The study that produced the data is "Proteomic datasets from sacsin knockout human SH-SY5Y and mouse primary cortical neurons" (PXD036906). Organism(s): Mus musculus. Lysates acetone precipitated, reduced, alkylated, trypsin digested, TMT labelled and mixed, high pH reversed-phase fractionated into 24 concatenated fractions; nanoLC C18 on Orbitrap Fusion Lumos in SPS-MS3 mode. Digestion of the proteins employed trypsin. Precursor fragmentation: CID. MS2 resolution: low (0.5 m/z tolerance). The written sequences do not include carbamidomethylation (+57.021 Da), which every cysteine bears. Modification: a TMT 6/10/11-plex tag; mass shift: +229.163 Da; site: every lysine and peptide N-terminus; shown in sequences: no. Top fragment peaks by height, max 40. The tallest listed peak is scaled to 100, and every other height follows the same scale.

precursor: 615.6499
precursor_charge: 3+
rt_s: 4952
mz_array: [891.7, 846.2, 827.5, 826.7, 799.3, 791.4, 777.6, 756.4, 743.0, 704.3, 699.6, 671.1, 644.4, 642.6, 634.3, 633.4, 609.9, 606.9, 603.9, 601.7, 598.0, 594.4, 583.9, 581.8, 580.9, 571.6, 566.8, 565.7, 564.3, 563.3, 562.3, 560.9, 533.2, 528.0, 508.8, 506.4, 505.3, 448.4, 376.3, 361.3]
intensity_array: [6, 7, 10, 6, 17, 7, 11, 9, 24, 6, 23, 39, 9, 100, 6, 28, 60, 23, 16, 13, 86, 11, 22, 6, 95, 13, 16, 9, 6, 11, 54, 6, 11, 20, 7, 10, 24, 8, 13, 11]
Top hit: FLDASQYSAAGGSSVR (confidence 99%)
Elemental formula: C77[13C]4H126N21[15N]O27; Error: +0.6 ppm; Share of listed intensity explained: 64%; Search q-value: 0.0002; Residues whose order the peaks leave open: F1-Q6, S14-R16
Explained peaks: {"361.3": "y3", "448.4": "y4", "505.3": "y5", "562.3": "y6", "633.4": "y7", "704.3": "y8", "791.4": "y9", "891.7": "b6", "571.6": "b8(2+)", "606.9": "b9(2+)", "642.6": "b10(2+)", "671.1": "b11(2+)", "699.6": "b12(2+)", "743.0": "b13(2+)", "598.0": "b9-H2O(2+)", "777.6": "b14-H2O(2+)", "609.9": "p-H2O(3+)", "506.4": "y5 M+1", "563.3": "y6 M+1", "634.3": "y7 M+1"}